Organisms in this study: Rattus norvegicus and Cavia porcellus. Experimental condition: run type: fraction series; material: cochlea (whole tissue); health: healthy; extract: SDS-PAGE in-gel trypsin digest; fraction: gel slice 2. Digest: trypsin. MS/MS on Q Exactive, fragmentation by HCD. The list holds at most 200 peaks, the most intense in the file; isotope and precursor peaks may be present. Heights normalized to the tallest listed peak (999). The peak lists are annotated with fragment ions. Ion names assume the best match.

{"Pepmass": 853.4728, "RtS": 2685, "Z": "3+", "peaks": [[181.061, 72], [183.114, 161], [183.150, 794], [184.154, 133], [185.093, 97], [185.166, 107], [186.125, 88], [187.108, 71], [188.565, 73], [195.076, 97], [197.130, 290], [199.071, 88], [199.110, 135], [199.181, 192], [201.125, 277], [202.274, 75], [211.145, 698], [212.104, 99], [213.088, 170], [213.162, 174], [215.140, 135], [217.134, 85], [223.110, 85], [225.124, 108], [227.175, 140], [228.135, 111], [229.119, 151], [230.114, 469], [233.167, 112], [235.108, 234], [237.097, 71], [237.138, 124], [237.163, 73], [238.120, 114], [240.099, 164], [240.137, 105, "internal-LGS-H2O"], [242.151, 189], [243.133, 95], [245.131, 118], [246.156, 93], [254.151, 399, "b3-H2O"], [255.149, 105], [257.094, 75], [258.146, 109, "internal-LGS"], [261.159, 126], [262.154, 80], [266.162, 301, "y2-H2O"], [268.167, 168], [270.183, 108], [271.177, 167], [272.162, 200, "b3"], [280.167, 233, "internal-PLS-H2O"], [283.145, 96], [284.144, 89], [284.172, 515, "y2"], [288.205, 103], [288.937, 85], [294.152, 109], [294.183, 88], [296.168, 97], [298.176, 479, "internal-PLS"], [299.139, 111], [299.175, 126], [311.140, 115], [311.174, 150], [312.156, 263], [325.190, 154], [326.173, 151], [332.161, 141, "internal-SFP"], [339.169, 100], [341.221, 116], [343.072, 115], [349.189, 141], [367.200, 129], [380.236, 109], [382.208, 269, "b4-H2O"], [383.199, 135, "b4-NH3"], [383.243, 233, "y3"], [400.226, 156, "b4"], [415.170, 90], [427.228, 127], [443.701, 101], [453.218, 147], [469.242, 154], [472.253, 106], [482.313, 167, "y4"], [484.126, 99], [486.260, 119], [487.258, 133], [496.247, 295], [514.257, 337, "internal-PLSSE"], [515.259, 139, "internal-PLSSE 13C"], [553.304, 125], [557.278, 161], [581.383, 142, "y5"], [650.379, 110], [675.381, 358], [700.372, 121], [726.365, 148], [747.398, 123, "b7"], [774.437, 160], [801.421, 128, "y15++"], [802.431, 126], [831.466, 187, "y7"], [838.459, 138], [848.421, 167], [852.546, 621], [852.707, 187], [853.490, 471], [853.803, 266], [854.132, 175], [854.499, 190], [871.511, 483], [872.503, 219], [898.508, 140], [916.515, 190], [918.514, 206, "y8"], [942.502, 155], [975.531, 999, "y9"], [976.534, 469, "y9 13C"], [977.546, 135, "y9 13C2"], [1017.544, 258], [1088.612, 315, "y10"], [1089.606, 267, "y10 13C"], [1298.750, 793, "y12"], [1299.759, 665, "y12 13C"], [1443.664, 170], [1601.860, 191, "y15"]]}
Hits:
  GLTQLSFPLSSEPLLGSYSVVVHK | near certain, 98%
Modifications: none; Mass error: +6.8 ppm; Matched intensity: 34%; Backbone bonds with an ion: 13 of 23; Observed mass: 2557.397 Da; Order not fixed by the main ion series: G1-T3, L5-F7, P8-L9, S10-E12, P13-L14, Y18-S19, H23-K24